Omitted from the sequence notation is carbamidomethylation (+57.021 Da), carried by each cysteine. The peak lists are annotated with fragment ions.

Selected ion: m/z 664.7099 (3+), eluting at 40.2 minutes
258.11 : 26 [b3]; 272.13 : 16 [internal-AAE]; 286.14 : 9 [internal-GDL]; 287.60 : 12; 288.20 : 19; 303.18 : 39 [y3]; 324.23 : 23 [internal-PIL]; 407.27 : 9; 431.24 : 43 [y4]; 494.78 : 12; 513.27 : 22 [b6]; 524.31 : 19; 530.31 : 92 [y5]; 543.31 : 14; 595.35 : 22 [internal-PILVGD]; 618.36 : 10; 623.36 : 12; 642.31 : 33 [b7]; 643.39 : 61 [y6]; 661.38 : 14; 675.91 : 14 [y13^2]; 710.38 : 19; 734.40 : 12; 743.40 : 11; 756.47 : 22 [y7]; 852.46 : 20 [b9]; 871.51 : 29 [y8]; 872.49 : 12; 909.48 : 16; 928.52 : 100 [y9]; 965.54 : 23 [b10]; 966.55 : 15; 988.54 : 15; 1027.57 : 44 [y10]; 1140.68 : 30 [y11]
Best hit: GAELAAEPILVGDLLVQGAR
Certainty: confident, 99%
Competing matches: nothing close
Formula: C88H150N24O28 | Calculated mass: 1991.1051 Da | Precursor mass error: +1.4 ppm | Explained intensity: 75% | Bonds covered: 12 of 19 | Source protein: diacylglycerol O-acyltransferase (MXAN_1127, Q1DD86) | Observed mass: 1991.108 Da

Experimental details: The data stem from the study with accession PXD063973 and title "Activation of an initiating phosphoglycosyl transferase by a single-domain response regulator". Sample: Myxococcus xanthus DK 1622. Recorded for this sample: strain: DK1622 background; material: cells. Cleavage enzyme: trypsin. Acquired on Orbitrap Exploris 480 with HCD.